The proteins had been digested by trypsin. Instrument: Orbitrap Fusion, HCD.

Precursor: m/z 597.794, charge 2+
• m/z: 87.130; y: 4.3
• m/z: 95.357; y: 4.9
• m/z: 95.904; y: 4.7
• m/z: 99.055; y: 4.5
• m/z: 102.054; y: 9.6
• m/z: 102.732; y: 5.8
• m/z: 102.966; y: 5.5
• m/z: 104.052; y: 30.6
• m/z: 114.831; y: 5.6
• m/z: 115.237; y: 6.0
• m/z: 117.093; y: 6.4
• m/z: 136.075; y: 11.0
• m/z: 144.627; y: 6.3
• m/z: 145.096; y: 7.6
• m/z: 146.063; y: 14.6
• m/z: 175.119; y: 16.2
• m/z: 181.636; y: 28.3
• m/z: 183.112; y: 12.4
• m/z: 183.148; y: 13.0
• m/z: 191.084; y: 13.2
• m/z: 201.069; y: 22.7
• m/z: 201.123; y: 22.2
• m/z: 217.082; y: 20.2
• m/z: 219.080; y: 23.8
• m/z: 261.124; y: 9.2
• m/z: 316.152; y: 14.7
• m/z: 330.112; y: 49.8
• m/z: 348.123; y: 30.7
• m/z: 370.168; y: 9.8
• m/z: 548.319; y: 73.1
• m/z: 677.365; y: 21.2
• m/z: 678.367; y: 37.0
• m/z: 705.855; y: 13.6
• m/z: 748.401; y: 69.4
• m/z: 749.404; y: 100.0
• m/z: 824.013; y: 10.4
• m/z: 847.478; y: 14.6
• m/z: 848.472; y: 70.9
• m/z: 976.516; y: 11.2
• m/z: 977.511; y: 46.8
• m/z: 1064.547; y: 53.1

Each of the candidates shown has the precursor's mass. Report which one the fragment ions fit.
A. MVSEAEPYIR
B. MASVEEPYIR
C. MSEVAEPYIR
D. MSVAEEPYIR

Select C (MSEVAEPYIR). Matched b and y ions by option: 4 for A, 3 for B, 8 for C and 5 for D.

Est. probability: 99%
Peak assignments:
102.054,imm. E
104.052,imm. M
136.075,imm. Y
175.119,y1
191.084,a2
201.069,b2-H2O
217.082,SE internal
219.080,b2
261.124,PY internal
316.152,SEV internal
330.112,b3-H2O
348.123,b3
548.319,y4
677.365,y5
748.401,y6
847.478,y7
976.516,y8